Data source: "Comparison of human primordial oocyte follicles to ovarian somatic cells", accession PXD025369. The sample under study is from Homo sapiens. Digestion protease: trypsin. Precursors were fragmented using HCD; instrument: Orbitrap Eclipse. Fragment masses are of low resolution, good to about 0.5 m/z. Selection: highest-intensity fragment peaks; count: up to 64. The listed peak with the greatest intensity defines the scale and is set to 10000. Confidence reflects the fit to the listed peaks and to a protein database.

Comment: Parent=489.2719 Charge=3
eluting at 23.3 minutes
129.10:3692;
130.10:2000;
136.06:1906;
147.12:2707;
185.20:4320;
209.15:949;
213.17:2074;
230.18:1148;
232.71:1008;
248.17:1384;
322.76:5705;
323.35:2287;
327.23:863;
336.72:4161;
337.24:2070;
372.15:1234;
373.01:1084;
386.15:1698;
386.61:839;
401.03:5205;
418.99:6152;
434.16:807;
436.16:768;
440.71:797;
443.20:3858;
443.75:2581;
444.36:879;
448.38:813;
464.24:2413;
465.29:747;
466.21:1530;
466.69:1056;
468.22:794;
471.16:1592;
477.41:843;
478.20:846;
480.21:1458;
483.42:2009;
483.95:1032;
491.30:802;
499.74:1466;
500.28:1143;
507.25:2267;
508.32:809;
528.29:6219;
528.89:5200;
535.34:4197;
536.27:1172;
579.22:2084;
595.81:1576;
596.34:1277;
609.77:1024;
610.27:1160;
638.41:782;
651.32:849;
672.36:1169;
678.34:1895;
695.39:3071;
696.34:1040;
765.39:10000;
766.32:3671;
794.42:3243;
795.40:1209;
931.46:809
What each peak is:
y1 +K: 147.12
y2 +T: 248.17
y4 +GY: 468.22
y6 +NL: 695.39
y7 +V: 794.42
y8 +H: 931.46
y8^2: 466.21
b3 +RAV: 327.23
b4 +H: 464.24
b4^2: 232.71
b5 +A: 535.34
b6 +H: 672.36
b6^2: 336.72
b7^2 +V: 386.15
b8^2 +N: 443.20
b9^2 +L: 499.74
b10^2 +G: 528.29
b11^2 +Y: 609.77
b12^3 +T: 440.71
y2-H2O: 230.18
y6-NH3: 678.34
b12-H2O^2: 651.32
a4: 436.16
a1 or y1-H2O: 129.10
prec-H2O^3: 483.42
imm Y: 136.06
b4 isotope: 465.29
b5 isotope: 536.27
y6 isotope: 696.34
y7 isotope: 795.40
Possible sequences:
1. RAVHAHVNLGYTK (confidence 99%)
Modifications: none
Intensity explained: 43%
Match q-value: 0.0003
Measured neutral mass: 1464.794 Da